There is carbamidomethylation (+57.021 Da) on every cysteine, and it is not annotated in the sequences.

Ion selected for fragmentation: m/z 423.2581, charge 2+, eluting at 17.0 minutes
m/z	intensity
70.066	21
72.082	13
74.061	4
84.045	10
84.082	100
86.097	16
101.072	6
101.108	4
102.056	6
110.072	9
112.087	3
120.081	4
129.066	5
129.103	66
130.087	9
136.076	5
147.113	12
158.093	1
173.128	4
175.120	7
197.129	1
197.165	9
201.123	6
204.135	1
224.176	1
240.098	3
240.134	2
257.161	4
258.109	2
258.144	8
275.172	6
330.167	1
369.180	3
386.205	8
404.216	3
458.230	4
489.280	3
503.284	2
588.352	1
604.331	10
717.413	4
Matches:
* KITVEQK [confident]
PTMs: none | Monoisotopic mass: 844.5018 Da | Share of listed intensity explained: 76% | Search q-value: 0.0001 | Measured neutral mass: 844.502 Da
Explained peaks: 72.082 (immonium V), 74.061 (immonium T), 84.045 (immonium E-H2O), 84.082 (immonium K-NH3), 86.097 (immonium L/I), 101.072 (immonium Q), 101.108 (a1+), 102.056 (immonium E), 129.103 (y1-H2O+), 130.087 (y1-NH3+), 147.113 (y1+), 224.176 (b2-H2O+), 257.161 (y2-H2O+), 258.144 (y2-NH3+), 275.172 (y2+), 330.167 (int TVE), 386.205 (y3-H2O+), 404.216 (y3+), 503.284 (y4+), 604.331 (y5+), 717.413 (y6+)

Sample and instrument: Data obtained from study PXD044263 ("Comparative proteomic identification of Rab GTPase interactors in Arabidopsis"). Taxonomy: Arabidopsis thaliana. Sample conditions: strain: Col-0; material: roots; treatment: naphthyl acetic acid; dose: 5 µM; time: 3 days after treatment (17 days growth); medium: 0.3x Murashige and Skoog, 1% sucrose, liquid; extract: anti-GFP co-immunoprecipitation of crosslinked microsomes. Proteins were digested with trypsin. Acquisition was done on Q Exactive.